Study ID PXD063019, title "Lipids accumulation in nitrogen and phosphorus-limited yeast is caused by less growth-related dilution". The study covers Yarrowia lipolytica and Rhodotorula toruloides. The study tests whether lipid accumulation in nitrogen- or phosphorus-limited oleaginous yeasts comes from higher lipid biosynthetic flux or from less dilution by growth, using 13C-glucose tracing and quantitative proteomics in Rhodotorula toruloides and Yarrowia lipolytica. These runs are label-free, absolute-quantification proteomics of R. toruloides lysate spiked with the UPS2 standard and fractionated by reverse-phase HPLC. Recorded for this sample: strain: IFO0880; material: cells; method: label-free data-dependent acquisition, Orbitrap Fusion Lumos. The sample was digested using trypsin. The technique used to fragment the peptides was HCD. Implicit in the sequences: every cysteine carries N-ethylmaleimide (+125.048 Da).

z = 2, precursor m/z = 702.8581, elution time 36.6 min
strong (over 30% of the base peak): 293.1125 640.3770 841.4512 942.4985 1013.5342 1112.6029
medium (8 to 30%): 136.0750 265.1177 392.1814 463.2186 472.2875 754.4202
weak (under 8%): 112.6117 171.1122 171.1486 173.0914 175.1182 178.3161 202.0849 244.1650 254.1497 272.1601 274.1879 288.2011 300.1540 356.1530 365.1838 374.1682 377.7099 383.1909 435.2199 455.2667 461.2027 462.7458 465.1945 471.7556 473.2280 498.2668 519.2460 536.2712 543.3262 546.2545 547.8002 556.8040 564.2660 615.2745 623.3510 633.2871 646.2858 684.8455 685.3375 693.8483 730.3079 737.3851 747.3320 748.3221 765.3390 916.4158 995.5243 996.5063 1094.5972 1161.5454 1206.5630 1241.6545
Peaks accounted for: y1 +R 175.1182, y2 +V 274.1879, y4 +PT 472.2875, y5 +A 543.3262, y6 +P 640.3770, y7 +N 754.4202, y7^2+ 377.7099, y8 +S 841.4512, y9 +T 942.4985, y9^2+ 471.7556, y10 +A 1013.5342, y11 +V 1112.6029, y11^2+ 556.8040, y12 +E 1241.6545, b2 +YE 293.1125, b3 +V 392.1814, b4 +A 463.2186, b5 +T 564.2660, b7 +SN 765.3390, y6-17 623.3510, y7-17 737.3851, y9-18^2+ 462.7458, y10-18 995.5243, y10-17 996.5063, y10-18^2+ 498.2668, y11-18 1094.5972, y11-18^2+ 547.8002, b3-18 374.1682, b5-18 546.2545, b6-18 633.2871, b7-18 747.3320, b7-17 748.3221, a2 265.1177, a4 435.2199, a5 536.2712, parent-18^2+ 693.8483, int(VA) 171.1122, int(AT) 173.0914, int(VAT-18) 254.1497, int(VAT) 272.1601, int(EVA) 300.1540, Y immonium 136.0750
Candidate: YEVATSNPAPTVR
Certainty: confident, 99%
Calculated mass: 1403.7045 Da
Matched intensity: 92%
Cleavages seen: 11 of 12
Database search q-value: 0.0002
Observed mass: 1403.702 Da
Stretches of unproven order: P10-T11